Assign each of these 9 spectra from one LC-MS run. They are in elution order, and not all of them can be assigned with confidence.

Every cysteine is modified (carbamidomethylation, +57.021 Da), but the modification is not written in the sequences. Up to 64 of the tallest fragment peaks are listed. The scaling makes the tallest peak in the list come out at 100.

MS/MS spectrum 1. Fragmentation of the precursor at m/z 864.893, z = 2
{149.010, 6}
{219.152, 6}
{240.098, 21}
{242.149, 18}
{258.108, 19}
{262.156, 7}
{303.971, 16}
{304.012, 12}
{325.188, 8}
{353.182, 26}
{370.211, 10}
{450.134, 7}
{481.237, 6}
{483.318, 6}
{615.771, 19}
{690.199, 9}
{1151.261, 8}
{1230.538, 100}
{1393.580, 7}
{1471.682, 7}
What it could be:
* EQLQPQENGDRNTEA (prob. 60%)
Peak identities:
1230.54,y11
615.77,y11^2
1471.68,y13
258.11,b2
240.10,b2-H2O
353.18,b3-H2O
481.24,b4-H2O
242.15,QL internal
370.21,QLQ internal

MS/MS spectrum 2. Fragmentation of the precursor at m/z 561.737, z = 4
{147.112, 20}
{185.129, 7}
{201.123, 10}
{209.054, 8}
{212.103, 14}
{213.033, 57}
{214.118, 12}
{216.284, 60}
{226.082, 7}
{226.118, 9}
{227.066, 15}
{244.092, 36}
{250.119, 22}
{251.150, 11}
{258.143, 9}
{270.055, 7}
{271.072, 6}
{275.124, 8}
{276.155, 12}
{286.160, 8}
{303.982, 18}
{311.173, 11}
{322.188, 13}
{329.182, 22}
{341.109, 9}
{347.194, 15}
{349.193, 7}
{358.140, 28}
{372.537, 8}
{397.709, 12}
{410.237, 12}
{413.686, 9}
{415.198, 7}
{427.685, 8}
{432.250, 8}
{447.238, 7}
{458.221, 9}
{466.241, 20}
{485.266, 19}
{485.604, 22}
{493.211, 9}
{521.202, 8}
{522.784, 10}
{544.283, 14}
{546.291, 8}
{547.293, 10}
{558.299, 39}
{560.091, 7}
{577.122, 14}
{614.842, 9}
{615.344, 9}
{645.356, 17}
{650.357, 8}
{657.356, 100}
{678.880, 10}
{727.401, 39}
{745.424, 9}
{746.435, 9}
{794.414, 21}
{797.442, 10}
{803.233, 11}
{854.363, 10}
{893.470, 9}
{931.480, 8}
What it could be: no reliable match

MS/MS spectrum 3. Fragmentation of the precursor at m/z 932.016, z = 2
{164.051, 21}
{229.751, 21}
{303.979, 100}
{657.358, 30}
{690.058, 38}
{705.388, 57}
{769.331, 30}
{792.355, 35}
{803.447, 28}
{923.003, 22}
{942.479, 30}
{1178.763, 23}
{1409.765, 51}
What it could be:
* AVSPVPELKPTSPTPQSK (prob. 60%)
Peak identities:
657.36,y6
1409.77,y13
705.39,y13^2
803.45,y15^2
923.00,prec-H2O^2

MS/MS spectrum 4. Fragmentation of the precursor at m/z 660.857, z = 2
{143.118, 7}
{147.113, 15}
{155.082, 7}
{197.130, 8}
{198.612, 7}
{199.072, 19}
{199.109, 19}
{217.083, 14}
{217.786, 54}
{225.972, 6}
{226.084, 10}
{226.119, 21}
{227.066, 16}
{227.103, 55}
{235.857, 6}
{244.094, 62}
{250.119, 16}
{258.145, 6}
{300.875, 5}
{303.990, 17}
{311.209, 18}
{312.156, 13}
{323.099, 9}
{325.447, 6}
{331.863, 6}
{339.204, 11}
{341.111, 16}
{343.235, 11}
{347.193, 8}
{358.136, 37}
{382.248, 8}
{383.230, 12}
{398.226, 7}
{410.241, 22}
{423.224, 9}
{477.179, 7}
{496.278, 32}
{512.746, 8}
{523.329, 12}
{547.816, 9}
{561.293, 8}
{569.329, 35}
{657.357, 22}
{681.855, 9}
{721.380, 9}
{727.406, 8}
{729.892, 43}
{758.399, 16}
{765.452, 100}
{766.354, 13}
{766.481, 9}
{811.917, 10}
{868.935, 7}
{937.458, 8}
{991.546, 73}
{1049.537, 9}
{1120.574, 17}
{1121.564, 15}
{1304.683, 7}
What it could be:
* ESIPEPVPEPVK (prob. 99%)
Peak identities:
147.11,y1
343.24,y3
569.33,y5
765.45,y7
383.23,y7^2
991.55,y9
496.28,y9^2
217.08,b2
199.07,b2-H2O
312.16,b3-H2O
423.22,PEPV internal

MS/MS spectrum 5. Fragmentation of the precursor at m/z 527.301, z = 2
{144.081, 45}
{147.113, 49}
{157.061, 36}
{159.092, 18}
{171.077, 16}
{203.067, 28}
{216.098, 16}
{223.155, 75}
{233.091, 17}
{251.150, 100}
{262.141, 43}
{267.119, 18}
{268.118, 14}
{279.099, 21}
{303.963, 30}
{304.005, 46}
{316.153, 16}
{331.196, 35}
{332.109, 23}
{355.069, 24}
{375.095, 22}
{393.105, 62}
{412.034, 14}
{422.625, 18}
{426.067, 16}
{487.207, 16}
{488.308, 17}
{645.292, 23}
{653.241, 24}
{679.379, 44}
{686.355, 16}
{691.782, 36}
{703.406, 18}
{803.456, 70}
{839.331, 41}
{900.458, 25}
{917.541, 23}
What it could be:
* HLLSDLIDK (prob. 80%)
Peak identities:
147.11,y1
262.14,y2
488.31,y4
803.46,y7
251.15,b2
679.38,b6
223.16,a2
316.15,LSD internal

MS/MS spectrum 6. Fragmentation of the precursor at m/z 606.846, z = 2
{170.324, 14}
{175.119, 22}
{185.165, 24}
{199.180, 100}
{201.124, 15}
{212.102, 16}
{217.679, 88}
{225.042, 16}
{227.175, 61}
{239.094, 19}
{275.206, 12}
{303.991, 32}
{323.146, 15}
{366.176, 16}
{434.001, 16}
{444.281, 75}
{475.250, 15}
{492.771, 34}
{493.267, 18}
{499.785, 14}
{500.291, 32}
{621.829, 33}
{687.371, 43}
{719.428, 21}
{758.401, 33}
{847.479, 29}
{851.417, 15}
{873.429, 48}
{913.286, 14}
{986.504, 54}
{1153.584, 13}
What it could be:
* LLLDAGADPSLK (prob. 90%)
Peak identities:
444.28,y4
687.37,y7
758.40,y8
873.43,y9
986.50,y10
227.18,b2
199.18,a2
201.12,SL internal

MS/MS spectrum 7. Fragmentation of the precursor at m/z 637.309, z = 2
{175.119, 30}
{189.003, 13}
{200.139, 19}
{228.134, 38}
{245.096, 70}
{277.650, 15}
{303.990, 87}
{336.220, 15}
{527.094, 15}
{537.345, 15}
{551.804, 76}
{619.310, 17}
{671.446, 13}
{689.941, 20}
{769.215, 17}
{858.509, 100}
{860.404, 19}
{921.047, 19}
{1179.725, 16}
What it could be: unknown

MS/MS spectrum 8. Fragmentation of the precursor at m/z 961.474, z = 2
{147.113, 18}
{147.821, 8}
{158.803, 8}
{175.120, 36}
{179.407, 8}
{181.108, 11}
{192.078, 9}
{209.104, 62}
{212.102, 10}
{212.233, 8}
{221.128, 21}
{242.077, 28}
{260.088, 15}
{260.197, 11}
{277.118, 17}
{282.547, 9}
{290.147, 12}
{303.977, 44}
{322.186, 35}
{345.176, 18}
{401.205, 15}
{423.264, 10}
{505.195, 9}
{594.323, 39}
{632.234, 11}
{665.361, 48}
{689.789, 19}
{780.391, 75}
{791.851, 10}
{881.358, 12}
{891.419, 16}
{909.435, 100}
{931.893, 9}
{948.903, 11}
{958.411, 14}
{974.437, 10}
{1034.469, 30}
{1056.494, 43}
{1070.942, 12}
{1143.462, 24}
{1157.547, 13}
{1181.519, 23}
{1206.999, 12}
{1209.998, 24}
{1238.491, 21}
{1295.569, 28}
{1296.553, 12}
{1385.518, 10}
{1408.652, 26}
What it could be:
* VSVDIINFGEEEVNTEK (prob. 90%)
Peak identities:
147.11,y1
1034.47,y9
1181.52,y10
1295.57,y11
1408.65,y12
401.21,b4

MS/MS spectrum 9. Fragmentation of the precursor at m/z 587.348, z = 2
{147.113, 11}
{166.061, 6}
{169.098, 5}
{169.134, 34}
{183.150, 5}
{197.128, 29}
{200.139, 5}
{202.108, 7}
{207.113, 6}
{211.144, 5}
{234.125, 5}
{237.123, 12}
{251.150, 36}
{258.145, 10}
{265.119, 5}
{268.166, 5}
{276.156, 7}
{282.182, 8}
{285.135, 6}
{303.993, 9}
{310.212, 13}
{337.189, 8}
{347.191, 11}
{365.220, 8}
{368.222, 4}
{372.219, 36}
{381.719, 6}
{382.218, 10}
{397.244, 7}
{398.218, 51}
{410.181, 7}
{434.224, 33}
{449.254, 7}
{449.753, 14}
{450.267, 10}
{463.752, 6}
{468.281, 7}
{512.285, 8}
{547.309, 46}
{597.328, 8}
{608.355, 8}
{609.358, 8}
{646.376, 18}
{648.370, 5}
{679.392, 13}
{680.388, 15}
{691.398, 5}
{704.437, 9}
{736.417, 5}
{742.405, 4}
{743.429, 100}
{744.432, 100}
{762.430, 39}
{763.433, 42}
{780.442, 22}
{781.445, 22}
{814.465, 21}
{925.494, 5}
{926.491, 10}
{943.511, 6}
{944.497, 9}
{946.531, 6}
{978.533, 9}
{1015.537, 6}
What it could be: none found
A peptide near this m/z would explain some peaks: IHFPLATYAPVISAEK, charge 3, m/z 586.33; its peaks: y1 147.11, b2 251.15, y2 276.16, y3 347.19, b3 398.22, y4 434.22, y5 547.31, b5 608.36, y6 646.38, b6 679.39, y7 743.43, b7 780.44, y8 814.47

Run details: Sample origin: Danio rerio. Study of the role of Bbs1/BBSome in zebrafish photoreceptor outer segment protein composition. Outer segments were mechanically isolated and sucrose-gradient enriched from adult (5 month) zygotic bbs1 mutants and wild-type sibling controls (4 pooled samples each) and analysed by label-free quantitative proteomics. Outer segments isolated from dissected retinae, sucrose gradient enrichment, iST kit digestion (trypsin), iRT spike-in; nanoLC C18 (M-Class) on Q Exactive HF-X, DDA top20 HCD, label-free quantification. Digestion: trypsin. Method used for fragmentation: HCD.